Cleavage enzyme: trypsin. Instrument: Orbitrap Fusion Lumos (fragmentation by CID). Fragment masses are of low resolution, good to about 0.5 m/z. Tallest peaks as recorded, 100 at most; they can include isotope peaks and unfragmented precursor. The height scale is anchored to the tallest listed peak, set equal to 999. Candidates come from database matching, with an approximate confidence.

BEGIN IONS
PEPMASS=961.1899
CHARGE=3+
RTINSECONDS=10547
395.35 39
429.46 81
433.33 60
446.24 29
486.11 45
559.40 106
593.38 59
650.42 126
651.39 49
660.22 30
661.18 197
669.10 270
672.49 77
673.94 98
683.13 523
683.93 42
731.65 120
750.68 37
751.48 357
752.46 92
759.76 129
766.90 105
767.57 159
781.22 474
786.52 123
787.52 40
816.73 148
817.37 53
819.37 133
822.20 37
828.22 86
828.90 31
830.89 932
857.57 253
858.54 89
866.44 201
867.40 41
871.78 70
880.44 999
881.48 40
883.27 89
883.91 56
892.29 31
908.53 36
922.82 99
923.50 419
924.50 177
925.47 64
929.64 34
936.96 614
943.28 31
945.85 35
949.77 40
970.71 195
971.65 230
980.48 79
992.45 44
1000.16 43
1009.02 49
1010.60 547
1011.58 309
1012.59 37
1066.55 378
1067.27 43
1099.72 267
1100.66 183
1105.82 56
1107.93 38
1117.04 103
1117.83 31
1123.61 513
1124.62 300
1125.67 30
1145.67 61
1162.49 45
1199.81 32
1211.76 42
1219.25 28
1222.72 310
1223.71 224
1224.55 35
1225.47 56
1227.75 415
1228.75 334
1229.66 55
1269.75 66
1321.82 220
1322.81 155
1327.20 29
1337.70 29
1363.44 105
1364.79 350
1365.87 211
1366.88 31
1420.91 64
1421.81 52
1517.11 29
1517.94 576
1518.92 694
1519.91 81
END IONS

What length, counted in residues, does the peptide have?
23 residues.

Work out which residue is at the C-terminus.
Lysine (K)

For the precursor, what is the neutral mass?
Applying (m/z − 1.00728) × 3 yields 2880.548 Da.

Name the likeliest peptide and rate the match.
(+229.16)-DTILNAIEQHPVVVISGDTGC(+57.02)GK(+229.16)
Confidence: 99%

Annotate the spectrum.
880.44 (b14(2+)); 830.89 (b13(2+)); 936.96 (b15(2+)); 1517.94 (y13); 1010.60 (y8); 683.13 (b10(2+)); 1123.61 (y9); 781.22 (b12(2+)); 923.50 (y7); 1227.75 (b9); 1066.55 (b18(2+)); 751.48 (y5); 1364.79 (b10); 1228.75 (b9 13C); 1222.72 (y10); 1011.58 (y8 13C); 1124.62 (y9 13C); 1099.72 (b8); 857.57 (b6); 1223.71 (y10 13C); 1321.82 (y11); 1365.87 (b10 13C); 866.44 (y6); 970.71 (b7); 1100.66 (b8 13C); 924.50 (y7 13C); 1322.81 (y11 13C); 759.76 (y13(2+)); 650.42 (y4); 786.52 (b5); 731.65 (b11(2+)); 559.40 (b3); 1117.04 (b19(2+)); 752.46 (y5 13C); 883.27 (y15-H2O(2+)); 858.54 (b6 13C); 828.22 (y14(2+)); 429.46 (b6(2+)); 672.49 (b4); 1420.91 (y12); 433.33 (y2); 593.38 (y3); 1421.81 (y12 13C); 651.39 (y4 13C); 867.40 (y6 13C); 787.52 (b5 13C); 1199.81 (a9); 892.29 (y15(2+)); 446.24 (b2)

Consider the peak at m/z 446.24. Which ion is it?
mz=446.24; ion=b2; description=the first 2 residues (DT), charge 1+

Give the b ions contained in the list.
b2, b3, b4, b5, b6, b7, b8, b9, b10, b11, b12, b13, b14, b15, b18 and b19.

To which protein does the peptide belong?
ATP-dependent RNA helicase DHX30 (DHX30, Q7L2E3), residues 441 to 463.